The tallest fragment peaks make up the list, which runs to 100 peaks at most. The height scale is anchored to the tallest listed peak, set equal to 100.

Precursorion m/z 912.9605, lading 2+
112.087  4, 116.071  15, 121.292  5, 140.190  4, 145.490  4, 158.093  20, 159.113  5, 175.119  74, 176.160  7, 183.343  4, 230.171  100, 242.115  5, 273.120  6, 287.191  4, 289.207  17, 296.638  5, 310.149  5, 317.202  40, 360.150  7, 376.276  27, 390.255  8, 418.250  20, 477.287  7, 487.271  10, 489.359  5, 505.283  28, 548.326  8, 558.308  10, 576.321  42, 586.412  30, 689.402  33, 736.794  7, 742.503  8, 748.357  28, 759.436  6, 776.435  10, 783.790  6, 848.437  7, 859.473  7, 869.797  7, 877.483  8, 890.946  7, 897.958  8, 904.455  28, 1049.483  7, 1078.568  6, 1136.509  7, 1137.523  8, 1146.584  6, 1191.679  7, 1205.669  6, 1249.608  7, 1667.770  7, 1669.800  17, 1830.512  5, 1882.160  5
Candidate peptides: {"(+229.16)-STSALSTAESVGQSDR": 0.99}
Mods: a TMT 6/10/11-plex tag on the N-terminus
Molecular formula: C70[13C]4H126N21[15N]O31
Precursor error: +0.0 ppm
Share of listed intensity explained: 69%
Backbone bonds with an ion: 9 of 15
Organism: Mus musculus
Precursor neutral mass: 1823.906 Da
Order not shown by the fragments: A8-E9, S10-D15
Marked peaks: y_1 +R = 175.119, y_7 = 748.357, y_10 +TAE = 1049.483, y_11 +S = 1136.509, y_12 +L = 1249.608, b_1 +(+229.16)-S = 317.202, b_2 +T = 418.250, b_3 +S = 505.283, b_4 +A = 576.321, b_5 +L = 689.402, b_6 +S = 776.435, b_7 +T = 877.483, y_1-17 = 158.093, y_2-17 = 273.120, y_3-17 = 360.150, b_3-18 = 487.271, b_4-18 = 558.308, b_7-18 = 859.473, b_10-18 = 1146.584, a_1 = 289.207, a_2 = 390.255, a_3 = 477.287, a_4 = 548.326, p-17^2+ = 904.455, immonium R-17 = 112.087, intact tag = 230.171

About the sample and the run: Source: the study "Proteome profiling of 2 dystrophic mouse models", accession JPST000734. Taxon: Mus musculus. Sample details: strain: C57BL/6 background; material: tibialis anterior muscle; health: mixed: healthy and Duchenne muscular dystrophy models; multiplexed genotypes: wild type, mdx, mdx52 (3 mice each); fraction: IEF fraction 39. Proteins were subjected to digestion with trypsin. Acquired on Q Exactive with HCD.